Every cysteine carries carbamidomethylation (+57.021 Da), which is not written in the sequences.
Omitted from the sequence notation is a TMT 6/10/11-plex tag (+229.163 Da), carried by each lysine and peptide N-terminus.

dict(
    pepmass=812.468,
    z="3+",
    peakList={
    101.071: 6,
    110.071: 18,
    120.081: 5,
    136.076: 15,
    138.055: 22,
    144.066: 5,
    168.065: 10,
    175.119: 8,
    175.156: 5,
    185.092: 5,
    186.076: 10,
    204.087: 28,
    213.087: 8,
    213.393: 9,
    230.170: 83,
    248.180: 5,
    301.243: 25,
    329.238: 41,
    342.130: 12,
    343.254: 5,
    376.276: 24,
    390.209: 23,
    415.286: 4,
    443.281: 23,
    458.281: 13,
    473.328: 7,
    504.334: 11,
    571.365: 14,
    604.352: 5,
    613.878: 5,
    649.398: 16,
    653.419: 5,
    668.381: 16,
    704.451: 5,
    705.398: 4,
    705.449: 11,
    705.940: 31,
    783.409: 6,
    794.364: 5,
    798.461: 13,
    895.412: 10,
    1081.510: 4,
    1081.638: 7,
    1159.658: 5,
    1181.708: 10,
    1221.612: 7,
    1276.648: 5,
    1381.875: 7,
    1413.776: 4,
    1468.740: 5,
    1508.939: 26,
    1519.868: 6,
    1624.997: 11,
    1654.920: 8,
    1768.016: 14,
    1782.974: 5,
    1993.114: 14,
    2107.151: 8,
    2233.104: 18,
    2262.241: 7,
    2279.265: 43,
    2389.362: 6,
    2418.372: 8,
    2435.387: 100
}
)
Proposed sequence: VNPIQGLASKWDYEK
Probability: 0.99
PTMs: only the fixed ones
Calculated monoisotopic mass: 2434.3829 Da
Explained intensity: 44%
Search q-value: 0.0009
Protein: Cytochrome c oxidase subunit 4 isoform 1, mitochondrial (COX4I1, P13073)
Location: 150-164
Measured neutral mass: 2434.382 Da
Fragment annotation: 101.071 is imm(Q), 136.076 is imm(Y), 230.170 is intact tag, 301.243 is a1, 329.238 is b1, 376.276 is y1, 415.286 is a2, 443.281 is b2, 653.419 is b4, 668.381 is y3, 783.409 is y4, 1413.776 is y7, 1654.920 is y10, 1768.016 is b12, 1782.974 is y11, 1993.114 is y13, 2107.151 is y14, 2435.387 is precursor

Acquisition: The origin of the sample is Homo sapiens. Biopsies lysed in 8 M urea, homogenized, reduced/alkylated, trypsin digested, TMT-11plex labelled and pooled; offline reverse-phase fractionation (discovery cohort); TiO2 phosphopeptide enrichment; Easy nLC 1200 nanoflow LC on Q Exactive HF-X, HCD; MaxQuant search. Sample details: material: esophageal biopsy; multiplexed: Barrett's esophagus, paired adjacent normal and non-Barrett's control biopsies. Protease used: trypsin. The experiment used Q Exactive HF-X as its mass spectrometer. Peaks come from MaxQuant's processed lists, in which most multiply charged fragments are given as 1+.